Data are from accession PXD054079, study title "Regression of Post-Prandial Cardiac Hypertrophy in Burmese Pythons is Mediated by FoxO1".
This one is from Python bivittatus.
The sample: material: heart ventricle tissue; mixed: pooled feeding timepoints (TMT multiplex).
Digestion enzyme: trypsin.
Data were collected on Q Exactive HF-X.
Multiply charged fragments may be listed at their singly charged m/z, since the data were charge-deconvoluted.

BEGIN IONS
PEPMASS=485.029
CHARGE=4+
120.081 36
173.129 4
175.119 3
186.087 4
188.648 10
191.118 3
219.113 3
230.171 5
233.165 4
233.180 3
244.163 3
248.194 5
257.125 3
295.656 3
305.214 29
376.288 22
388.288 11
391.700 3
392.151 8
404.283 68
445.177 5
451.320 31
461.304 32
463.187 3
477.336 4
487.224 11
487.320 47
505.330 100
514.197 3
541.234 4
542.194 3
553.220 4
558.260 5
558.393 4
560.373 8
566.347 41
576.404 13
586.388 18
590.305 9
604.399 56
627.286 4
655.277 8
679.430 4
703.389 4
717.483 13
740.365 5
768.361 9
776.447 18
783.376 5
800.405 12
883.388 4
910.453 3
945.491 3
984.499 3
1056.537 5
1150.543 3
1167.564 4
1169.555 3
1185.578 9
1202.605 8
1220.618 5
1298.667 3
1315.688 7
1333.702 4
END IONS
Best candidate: (tmtpro)-VTVLFAGQNIDK(tmtpro) and an aluminium ion in place of three protons (+23.958 Da), position not fixed by the fragments (90%)
From protein: Filamin-C (FLNC, A0A9F5IMK9)
Residues: 353-364
Species: Python bivittatus
Neutral mass: 1936.087 Da
Peak identities: 120.08 (Imm-F); 186.09 (internal-GQ); 191.12 (internal-FA-CO); 219.11 (internal-FA); 257.13 (internal-AGQ); 295.66 (y(2)^2); 305.21 (intact tag); 376.29 (a(1)); 404.28 (b(1)); 451.32 (y(1)); 477.34 (a(2)); 487.32 (b(2)-H2O); 505.33 (b(2)); 576.40 (a(3)); 586.39 (b(3)-H2O); 590.31 (y(2)); 604.40 (b(3)); 703.39 (y(3)); 717.48 (b(4)); 800.41 (y(4)-NH3); 945.49 (y(5)); 984.50 (y(6)-H2O); 1202.61 (y(8)-H2O); 1220.62 (y(8)); 1315.69 (y(9)-H2O); 1333.70 (y(9))